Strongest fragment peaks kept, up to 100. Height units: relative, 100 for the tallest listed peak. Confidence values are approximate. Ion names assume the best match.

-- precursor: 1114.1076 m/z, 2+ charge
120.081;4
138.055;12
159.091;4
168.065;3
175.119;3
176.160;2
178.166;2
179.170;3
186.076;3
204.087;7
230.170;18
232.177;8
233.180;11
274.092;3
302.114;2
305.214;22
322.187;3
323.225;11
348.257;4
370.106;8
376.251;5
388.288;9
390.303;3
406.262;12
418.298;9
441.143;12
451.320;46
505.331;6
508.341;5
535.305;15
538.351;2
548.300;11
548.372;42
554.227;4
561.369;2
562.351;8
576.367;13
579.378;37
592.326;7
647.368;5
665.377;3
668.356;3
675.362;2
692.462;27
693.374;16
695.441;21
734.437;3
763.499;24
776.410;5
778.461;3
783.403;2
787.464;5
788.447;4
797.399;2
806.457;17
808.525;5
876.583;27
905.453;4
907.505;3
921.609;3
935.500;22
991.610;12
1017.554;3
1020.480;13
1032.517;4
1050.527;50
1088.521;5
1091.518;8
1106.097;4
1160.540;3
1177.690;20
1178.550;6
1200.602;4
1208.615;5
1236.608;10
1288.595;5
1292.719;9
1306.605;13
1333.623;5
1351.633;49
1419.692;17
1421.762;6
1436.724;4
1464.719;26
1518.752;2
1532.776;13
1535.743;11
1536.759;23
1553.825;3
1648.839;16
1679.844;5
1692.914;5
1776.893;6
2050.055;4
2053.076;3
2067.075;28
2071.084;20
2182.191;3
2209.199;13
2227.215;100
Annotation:
- 451.32: y1
- 579.38: y2
- 692.46: y3
- 763.50: y4
- 876.58: y5
- 991.61: y6
- 1177.69: y7
- 1292.72: y8
- 1421.76: y9
- 1692.91: y12
- 406.26: b1
- 535.31: b2
- 592.33: b3
- 693.37: b4
- 806.46: b5
- 935.50: b6
- 1050.53: b7
- 1236.61: b8
- 1351.63: b9
- 1464.72: b10
- 1535.74: b11
- 1648.84: b12
- 1776.89: b13
- 561.37: y2-H2O
- 562.35: y2-NH3
- 675.36: b4-H2O
- 788.45: b5-H2O
- 1032.52: b7-H2O
- 1333.62: b9-H2O
- 665.38: a4
- 778.46: a5
- 907.51: a6
- 1208.62: a8
- 1436.72: a10
- 2227.22: p
- 302.11: int(DW)
- 159.09: immonium W
- 305.21: intact tag
Suggested sequence: [+304.2071]-TEGTLEDWDLAIQK[+304.2071] (prob. 99%)
Error: -1.0 ppm | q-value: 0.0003 | Source protein: Spliceosome associated factor 3, U4/U6 recycling protein (Sart3, D3ZAS8) | Protein's organism: Rattus norvegicus

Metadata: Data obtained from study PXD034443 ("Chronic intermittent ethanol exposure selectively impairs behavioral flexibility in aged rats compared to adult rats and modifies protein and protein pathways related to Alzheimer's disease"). Material from Rattus norvegicus was analysed. Sample details: material: hippocampus; time: aged (70 weeks old at start); tmt mix: ethanol gavage and water gavage rats; fraction: 20. The peptides come from proteins digested with trypsin. Which instrument? Q Exactive HF.